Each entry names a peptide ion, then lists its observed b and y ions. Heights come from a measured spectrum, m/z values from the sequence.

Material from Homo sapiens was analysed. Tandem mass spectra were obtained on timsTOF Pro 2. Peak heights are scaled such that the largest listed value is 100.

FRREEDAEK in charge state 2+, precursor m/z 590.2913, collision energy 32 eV
276.155 78 y2
347.193 44 y3
460.278 45 b3
462.219 100 y4
718.363 27 b5
720.305 14 y6
876.406 48 y7

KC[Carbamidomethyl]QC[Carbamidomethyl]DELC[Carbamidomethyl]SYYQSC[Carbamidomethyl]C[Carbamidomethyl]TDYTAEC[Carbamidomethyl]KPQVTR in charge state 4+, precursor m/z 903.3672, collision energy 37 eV
276.167 11 y2
411.149 24 b6^2+
444.740 47 y7^2+
467.691 58 b7^2+
544.779 28 y9^2+
547.707 67 b8^2+
577.222 41 b4
591.223 27 b9^2+
600.346 57 y5
672.755 78 b10^2+
754.286 26 b11^2+
784.872 70 y13^2+
821.292 73 b6
861.831 97 b13^2+
864.888 99 y14^2+
934.376 49 b7
944.903 21 y15^2+
988.419 61 y16^2+
1052.448 100 y17^2+
1088.552 33 y9
1094.406 12 b8
1133.980 21 y18^2+
1181.438 41 b9
1259.028 34 y20^2+
1261.955 73 b19^2+
1339.043 17 y21^2+
1344.502 70 b10
1507.565 13 b11

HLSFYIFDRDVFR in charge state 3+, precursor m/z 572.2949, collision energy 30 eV
322.187 41 y2
346.696 14 y5^2+
421.256 26 y3
477.743 40 y7^2+
536.283 100 y4
692.384 34 y5
732.867 35 y11^2+
770.883 30 b12^2+
789.409 55 y12^2+

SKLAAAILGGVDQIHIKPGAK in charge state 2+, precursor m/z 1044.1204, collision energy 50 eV
372.224 100 y4
400.255 11 b4
471.293 61 b5
500.319 56 y5
542.330 53 b6
613.403 42 y6
655.414 82 b7
750.462 23 y7
768.498 25 b8
825.519 57 b9
981.609 56 b11
991.605 36 y9
1096.636 64 b12
1262.722 11 y12
1319.743 33 y13
1337.779 83 b14
1432.827 87 y14
1474.838 12 b15
1587.922 34 b16
1687.985 14 y17

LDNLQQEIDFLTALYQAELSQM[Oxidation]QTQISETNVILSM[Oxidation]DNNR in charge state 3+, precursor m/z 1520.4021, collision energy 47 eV
584.304 69 b5
665.267 60 y5
712.362 37 b6
752.299 35 y6
754.854 54 y13^2+
865.383 54 y7
978.467 38 y8
1069.516 32 b9
1127.526 37 y19^2+
1171.042 62 y20^2+
1227.584 18 y21^2+
1292.105 74 y22^2+
1327.623 15 y23^2+
1329.668 15 b11
1391.653 41 y24^2+
1430.716 46 b12
1473.184 100 y25^2+
1501.753 60 b13
1508.701 53 y13
1529.726 63 y26^2+
1565.245 44 y27^2+
1614.837 41 b14

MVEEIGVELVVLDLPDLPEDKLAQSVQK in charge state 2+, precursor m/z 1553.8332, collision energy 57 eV
901.547 23 y8
1000.502 77 b9
1242.669 100 y11
1311.723 18 b12
1680.917 67 y15

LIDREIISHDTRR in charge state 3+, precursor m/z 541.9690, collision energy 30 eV
216.638 100 y3^2+
227.175 27 b2
331.220 37 y2
342.202 12 b3
342.680 54 y5^2+
386.196 100 y6^2+
432.268 53 y3
498.303 51 b4
499.281 23 y8^2+
547.295 42 y4
563.802 62 y9^2+
627.346 12 b5
641.852 9 y10^2+
647.344 24 b11^2+
725.394 10 b12^2+
740.430 43 b6
771.386 19 y6
853.514 44 b7
940.546 73 b8
1192.632 23 b10

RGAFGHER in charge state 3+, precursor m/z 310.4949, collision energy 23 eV
285.167 40 b3
304.162 51 y2
432.235 53 b4
441.220 72 y3
489.257 14 b5
498.242 30 y4
773.369 100 y7

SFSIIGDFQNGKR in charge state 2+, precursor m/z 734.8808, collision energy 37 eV
235.108 34 b2
322.140 100 b3
360.235 30 y3
435.224 77 b4
474.278 30 y4
548.308 23 b5
602.337 29 y5
605.329 12 b6
749.405 61 y6
864.432 34 y7
867.425 27 b8
921.454 82 y8
1034.538 59 y9
1147.622 35 y10
1234.654 27 y11

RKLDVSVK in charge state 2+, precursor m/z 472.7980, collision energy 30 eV
246.181 60 y2
333.213 11 y3
432.282 56 y4
513.314 100 b4
612.383 61 b5
660.393 12 y6
699.415 26 b6